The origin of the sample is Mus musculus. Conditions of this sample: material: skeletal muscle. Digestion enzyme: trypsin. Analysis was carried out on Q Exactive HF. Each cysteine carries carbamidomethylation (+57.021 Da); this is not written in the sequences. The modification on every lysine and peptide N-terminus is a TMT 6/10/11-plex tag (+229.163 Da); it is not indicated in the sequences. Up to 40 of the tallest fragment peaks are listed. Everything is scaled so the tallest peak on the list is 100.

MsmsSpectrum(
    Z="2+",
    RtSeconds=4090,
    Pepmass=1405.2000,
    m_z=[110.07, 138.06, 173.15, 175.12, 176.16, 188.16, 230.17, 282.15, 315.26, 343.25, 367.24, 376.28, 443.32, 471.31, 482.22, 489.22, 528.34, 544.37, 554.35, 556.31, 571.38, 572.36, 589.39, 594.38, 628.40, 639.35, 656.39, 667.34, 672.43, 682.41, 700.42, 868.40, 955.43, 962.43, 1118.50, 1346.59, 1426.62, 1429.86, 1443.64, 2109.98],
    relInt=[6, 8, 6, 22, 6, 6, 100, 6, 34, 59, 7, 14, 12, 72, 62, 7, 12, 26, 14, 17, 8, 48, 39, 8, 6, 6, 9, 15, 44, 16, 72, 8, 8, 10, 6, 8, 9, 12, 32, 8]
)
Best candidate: LQTQPPSLSGQPPMYSGTLDCFR, very high, 99%
Calculated mass: 2808.3778 Da
Error: +2.7 ppm
Intensity explained: 78%
Cleavages seen: 11 of 22
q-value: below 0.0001
Organism: Mus musculus
Order not fixed by the main ion series: P5-Q11, P13-M14, G17-D20, C21-F22
Matched peaks: 175.12: y(1) | 230.17: cleaved tag | 282.15: internal PPS | 315.26: a(1) | 343.25: b(1) | 443.32: a(2) | 471.31: b(2) | 482.22: y(3) | 489.22: internal PPMY | 544.37: a(3) | 554.35: b(3)-H2O | 572.36: b(3) | 672.43: a(4) | 682.41: b(4)-H2O | 700.42: b(4) | 868.40: y(7) | 955.43: y(8) | 1118.50: y(9) | 1346.59: y(11) | 1426.62: y(12)-NH3 | 1443.64: y(12) | 2109.98: y(19)